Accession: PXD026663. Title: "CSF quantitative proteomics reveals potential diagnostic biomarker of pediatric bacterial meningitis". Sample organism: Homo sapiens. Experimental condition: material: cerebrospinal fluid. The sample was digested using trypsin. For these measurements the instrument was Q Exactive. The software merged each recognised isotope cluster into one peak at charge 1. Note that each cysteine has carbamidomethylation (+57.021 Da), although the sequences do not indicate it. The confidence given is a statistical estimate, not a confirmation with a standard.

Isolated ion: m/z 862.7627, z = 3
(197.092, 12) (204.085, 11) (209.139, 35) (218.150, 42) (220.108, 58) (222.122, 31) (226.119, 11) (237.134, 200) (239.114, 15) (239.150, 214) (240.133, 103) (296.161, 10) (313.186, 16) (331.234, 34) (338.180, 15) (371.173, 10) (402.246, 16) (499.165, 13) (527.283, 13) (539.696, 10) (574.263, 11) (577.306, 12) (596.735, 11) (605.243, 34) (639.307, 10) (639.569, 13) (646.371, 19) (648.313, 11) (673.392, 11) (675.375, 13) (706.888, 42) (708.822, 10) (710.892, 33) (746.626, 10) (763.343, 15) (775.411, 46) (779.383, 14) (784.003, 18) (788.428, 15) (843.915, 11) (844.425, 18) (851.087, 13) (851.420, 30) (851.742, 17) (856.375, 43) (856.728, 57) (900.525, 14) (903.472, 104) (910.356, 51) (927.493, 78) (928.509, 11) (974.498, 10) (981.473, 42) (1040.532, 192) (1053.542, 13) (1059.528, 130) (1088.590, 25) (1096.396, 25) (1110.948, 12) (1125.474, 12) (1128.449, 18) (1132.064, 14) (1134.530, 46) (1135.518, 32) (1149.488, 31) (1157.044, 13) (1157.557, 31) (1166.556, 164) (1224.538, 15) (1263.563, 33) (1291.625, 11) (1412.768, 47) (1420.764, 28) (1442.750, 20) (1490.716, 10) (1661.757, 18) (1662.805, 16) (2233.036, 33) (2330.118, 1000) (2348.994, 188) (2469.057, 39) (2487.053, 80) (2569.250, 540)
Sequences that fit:
1. QKPDGVFQEDAPVIHQEMIGGLR with a sodium ion in place of a proton (+21.982 Da); the site is not settled [90%]
Organism: Homo sapiens
Explained peaks:
226.119 b4-H2O++
239.150 b2-H2O
240.133 b2-NH3
402.246 y4
577.306 y10++
646.371 y6
675.375 y12++
708.822 b13-NH3++
710.892 y13++
775.411 y7
779.383 y14++
843.915 y15++
903.472 y8
981.473 y17++
1040.532 y9
1059.528 y19++
1149.488 b10-NH3
1157.044 y21-NH3++
1420.764 y13
2233.036 y20
2330.118 y21